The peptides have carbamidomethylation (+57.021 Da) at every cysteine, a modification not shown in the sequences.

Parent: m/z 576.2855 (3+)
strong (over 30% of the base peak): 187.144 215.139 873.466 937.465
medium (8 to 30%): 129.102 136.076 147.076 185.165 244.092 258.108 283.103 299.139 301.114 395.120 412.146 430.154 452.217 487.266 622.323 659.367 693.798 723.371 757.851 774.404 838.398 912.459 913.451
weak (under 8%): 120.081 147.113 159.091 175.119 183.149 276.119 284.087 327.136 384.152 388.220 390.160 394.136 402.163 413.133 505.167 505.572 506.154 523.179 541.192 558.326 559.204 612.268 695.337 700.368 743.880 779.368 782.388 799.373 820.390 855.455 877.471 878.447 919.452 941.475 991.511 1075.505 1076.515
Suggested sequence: LVKYDEFHDYLER [90%]
Elemental formula: C80H115N19O24
Calculated monoisotopic mass: 1725.8362 Da
Mass error: -0.9 ppm
Bonds covered: 5 of 12
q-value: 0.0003
Residues the ladder does not order: L1-V2, D5-H8, D9-E12
Ions assigned:
Imm-F: 120.081
Imm-Y: 136.076
y(1): 175.119
a(2): 185.165
y(11)^3: 505.572
y(9)^2: 612.268
y(10)^2: 693.798
y(5): 695.337
y(11)^2: 757.851

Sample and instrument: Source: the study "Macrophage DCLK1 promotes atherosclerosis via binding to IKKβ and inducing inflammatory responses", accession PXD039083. The sample was sourced from Homo sapiens. Recorded for this sample: strain: HEK293T; material: cell lysate immunoprecipitate; genotype: Flag-DCLK1 overexpression; extract: co-immunoprecipitation. Proteolysis was carried out with trypsin. Measured on Q Exactive Plus (HCD).